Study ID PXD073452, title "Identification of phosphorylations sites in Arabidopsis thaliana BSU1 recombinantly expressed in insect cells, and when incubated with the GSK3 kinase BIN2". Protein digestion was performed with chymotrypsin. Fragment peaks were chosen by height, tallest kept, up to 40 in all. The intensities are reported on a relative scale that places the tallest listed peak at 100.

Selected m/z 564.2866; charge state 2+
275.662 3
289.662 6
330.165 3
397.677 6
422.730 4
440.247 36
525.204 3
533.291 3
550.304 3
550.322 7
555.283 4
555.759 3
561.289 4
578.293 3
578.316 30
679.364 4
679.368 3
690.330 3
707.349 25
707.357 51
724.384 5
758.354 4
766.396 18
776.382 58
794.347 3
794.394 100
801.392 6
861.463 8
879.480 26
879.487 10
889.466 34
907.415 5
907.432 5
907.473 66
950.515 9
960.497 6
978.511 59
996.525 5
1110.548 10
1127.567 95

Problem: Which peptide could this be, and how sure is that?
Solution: IRGNHESLAM, near certain

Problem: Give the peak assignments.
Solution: b5++ at 289.662, int. ESL at 330.165, a5+ at 550.322, parent-H2O++ at 555.283, b5-NH3+ at 561.289, b5+ at 578.316, a6+ at 679.364, b6-NH3+ at 690.330, b6+ at 707.357, a7+ at 766.396, b7-H2O+ at 776.382, b7+ at 794.394, a8+ at 879.480, b8-H2O+ at 889.466, b8+ at 907.473, a9+ at 950.515, b9-H2O+ at 960.497, b9+ at 978.511, parent+ at 1127.567

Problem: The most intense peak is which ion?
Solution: The identity of the m/z 794.394 peak is b7+: the first 7 residues (IRGNHES), charge 1+.